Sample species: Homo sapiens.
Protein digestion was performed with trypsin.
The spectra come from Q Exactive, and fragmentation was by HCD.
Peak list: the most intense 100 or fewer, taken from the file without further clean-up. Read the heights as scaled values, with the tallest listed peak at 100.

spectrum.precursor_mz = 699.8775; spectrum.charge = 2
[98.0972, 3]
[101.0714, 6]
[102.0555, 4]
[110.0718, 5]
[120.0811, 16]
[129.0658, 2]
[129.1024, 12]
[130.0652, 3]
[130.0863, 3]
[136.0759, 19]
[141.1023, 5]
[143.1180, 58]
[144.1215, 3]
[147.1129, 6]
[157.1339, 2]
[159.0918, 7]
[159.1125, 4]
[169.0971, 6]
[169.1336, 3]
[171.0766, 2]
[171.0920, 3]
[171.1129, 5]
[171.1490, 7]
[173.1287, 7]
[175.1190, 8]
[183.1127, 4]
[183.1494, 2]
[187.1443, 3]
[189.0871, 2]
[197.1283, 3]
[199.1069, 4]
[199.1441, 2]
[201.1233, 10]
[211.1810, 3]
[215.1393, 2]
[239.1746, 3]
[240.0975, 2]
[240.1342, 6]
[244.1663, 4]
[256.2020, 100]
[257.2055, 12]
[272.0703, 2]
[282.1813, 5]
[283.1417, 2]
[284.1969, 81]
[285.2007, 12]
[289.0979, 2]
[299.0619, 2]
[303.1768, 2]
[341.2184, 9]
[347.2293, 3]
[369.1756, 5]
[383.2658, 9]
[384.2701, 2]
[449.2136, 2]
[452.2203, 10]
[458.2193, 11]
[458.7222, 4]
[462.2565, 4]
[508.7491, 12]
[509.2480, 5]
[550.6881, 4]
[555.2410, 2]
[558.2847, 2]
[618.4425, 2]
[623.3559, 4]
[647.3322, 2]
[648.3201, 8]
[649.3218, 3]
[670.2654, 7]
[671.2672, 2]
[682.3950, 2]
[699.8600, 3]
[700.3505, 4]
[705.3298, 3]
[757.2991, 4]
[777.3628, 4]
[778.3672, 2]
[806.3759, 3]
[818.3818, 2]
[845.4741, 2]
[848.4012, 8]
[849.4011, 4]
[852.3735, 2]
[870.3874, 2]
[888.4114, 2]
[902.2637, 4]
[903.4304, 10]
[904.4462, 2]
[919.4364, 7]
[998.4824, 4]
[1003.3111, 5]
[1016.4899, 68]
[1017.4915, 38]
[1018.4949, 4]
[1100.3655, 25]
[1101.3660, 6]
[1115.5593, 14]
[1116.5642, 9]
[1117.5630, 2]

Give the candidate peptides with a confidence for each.
#1 [Carbamidomethyl]-LLVPAAEGEDSLK (good)

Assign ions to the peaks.
immonium E at 102.06; y1-18 at 129.10; y1-17 at 130.09; internal PA-28 at 141.10; a1 at 143.12; a1 iso1 at 144.12; y1 at 147.11; internal PA at 169.10; internal VP-28 at 169.13; b1 at 171.11; internal SL-28 at 173.13; internal SL-18 at 183.11; internal VP at 197.13; internal SL at 201.12; internal PAA at 240.13; a2 at 256.20; a2 iso1 at 257.21; b2 at 284.20; b2 iso1 at 285.20; y3 at 347.23; internal PAAE at 369.18; b3 at 383.27; b3 iso1 at 384.27; y4 at 462.26; y10(2+) at 508.75; y10(2+) iso1 at 509.25; internal PAAEGE at 555.24; y11(2+) at 558.28; y6 at 648.32; y6 iso1 at 649.32; y7 at 777.36; y7 iso1 at 778.37; y8 at 848.40; y8 iso1 at 849.40; y9 at 919.44; y10-18 at 998.48; y10 at 1016.49; y10 iso1 at 1017.49; y10 iso2 at 1018.49; y11 at 1115.56; y11 iso1 at 1116.56; y11 iso2 at 1117.56